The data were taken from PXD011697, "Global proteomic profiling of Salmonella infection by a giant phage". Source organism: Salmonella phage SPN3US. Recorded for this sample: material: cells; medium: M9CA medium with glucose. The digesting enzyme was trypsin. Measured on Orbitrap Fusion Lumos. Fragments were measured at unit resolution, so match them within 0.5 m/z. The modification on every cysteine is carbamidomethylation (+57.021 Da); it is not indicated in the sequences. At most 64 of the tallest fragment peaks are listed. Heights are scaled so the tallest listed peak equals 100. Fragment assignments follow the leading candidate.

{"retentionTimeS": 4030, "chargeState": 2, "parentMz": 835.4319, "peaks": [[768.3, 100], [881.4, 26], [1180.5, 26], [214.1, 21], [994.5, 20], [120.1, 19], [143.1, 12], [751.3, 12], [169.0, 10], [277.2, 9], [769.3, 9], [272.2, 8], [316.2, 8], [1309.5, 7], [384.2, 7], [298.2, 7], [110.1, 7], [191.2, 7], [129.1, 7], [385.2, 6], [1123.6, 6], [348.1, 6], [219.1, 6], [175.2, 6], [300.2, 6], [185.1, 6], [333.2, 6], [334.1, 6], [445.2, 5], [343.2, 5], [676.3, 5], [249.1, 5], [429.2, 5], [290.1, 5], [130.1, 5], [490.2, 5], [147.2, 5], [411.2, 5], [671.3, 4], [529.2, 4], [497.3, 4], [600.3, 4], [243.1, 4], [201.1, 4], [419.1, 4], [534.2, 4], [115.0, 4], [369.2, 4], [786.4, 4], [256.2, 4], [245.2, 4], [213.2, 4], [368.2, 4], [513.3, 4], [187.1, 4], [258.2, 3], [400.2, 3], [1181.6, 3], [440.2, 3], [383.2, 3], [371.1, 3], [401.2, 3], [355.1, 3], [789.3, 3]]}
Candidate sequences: unknown
Neutral mass: 1668.849 Da